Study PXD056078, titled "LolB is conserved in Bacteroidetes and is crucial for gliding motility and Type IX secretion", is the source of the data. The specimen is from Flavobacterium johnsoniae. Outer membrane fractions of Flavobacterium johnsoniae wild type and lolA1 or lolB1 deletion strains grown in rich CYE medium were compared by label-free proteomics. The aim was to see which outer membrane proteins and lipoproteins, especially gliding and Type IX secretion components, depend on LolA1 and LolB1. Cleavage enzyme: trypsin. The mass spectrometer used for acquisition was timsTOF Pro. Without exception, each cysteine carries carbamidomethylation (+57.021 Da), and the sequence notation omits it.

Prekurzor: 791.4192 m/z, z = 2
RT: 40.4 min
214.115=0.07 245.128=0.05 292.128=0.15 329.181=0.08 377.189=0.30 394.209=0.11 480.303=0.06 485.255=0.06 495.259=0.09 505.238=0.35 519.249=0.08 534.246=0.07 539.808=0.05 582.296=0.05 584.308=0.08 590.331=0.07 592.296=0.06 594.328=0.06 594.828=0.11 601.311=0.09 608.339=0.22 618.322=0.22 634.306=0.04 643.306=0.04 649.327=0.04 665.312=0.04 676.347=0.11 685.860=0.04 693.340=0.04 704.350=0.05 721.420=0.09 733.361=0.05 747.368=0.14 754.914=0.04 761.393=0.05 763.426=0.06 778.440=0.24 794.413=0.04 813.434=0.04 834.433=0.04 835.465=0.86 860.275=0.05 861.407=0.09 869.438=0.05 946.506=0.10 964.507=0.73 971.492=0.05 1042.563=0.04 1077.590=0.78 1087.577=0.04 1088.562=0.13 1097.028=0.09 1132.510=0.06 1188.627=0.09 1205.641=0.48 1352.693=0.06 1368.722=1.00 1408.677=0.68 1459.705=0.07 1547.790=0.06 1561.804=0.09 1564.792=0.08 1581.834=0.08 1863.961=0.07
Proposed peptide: NVYQLEGGIINYAK (near certain)
Modified residues: none
Chemical formula: C72H112N18O22
Calculated mass: 1580.8199 Da
Precursor error: +2.5 ppm
Share of listed intensity explained: 63%
Bond coverage: 9 of 13
From protein: tRNA uridine(34) hydroxylase (trhO, A5FLI0)
Position in protein: 219-232
Neutral mass: 1580.824 Da
Residues whose order the peaks leave open: N1-V2, N11-K14
Assigned peaks: [(495.259, "y4"), (608.339, "y5"), (721.420, "y6"), (778.440, "y7"), (835.465, "y8"), (964.507, "y9"), (1077.590, "y10"), (1205.641, "y11"), (1368.722, "y12"), (214.115, "b2"), (505.238, "b4"), (618.322, "b5"), (747.368, "b6"), (861.407, "b8"), (1087.577, "b10"), (946.506, "y9-H2O"), (1188.627, "y11-NH3"), (594.328, "y11-H2O++"), (676.347, "y12-NH3++"), (590.331, "a5"), (292.128, "int(YQ)")]